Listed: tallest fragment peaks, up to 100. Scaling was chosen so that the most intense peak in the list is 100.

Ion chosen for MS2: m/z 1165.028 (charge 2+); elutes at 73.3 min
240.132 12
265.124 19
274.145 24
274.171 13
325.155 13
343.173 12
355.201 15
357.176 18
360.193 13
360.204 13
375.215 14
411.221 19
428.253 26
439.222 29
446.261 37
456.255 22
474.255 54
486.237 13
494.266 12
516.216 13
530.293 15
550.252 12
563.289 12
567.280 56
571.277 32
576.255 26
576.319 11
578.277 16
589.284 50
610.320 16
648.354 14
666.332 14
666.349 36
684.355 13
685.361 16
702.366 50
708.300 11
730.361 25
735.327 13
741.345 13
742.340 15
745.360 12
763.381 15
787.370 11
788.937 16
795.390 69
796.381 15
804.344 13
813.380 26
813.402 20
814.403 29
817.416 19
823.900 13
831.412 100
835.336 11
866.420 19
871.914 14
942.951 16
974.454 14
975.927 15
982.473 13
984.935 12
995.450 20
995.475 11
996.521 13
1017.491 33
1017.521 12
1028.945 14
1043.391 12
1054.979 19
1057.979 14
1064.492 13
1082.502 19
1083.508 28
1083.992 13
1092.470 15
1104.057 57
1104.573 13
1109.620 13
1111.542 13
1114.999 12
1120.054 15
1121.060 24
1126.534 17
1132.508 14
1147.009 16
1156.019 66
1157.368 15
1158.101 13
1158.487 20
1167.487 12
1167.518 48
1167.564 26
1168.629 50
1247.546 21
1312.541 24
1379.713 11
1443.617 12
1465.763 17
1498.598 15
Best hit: TATSLDLEWDN[Deamidated]SEAEVQEYK
Assignment confidence: 0.95
Alternative assignments: none
Mods: deamidation on N11; Intensity explained: 40%; Bonds covered: 15 of 19; Source protein: Tenascin-R (TNR, Q92752); Residues: 606-625; Protein's organism: Homo sapiens; Measured neutral mass: 2328.041 Da
Fragment ions: 274.145 [b3+] | 357.176 [int(EVQ)] | 439.222 [y3+] | 446.261 [a5+] | 474.255 [b5+] | 550.252 [y4-NH3+] | 567.280 [y4+] | 571.277 [b6-H2O+] | 589.284 [b6+] | 666.349 [y5+] | 684.355 [b7-H2O+] | 702.366 [b7+] | 795.390 [y6+] | 813.402 [b8-H2O+] | 831.412 [b8+] | 866.420 [y7+] | 975.927 [y16-H2O++] | 984.935 [y16++] | 995.475 [y8+] | 1017.491 [b9+] | 1064.492 [y9-H2O+] | 1082.502 [y9+] | 1132.508 [b10+] | 1156.019 [prec-H2O++] | 1247.546 [b11+] | 1312.541 [y11+]

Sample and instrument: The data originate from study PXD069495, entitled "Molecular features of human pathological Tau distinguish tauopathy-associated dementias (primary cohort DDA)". The sample analysed here came from Homo sapiens. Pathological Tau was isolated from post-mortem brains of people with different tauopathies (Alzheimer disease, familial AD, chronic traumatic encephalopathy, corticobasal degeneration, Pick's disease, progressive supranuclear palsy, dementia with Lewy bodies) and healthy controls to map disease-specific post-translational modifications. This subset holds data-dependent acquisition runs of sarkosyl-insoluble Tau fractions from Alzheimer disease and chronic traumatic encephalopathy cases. Conditions of this sample: material: cerebral cortex; clinical group: chronic traumatic encephalopathy; extract: sarkosyl-insoluble fraction. The digestion used trypsin. The measurements were made on timsTOF Pro.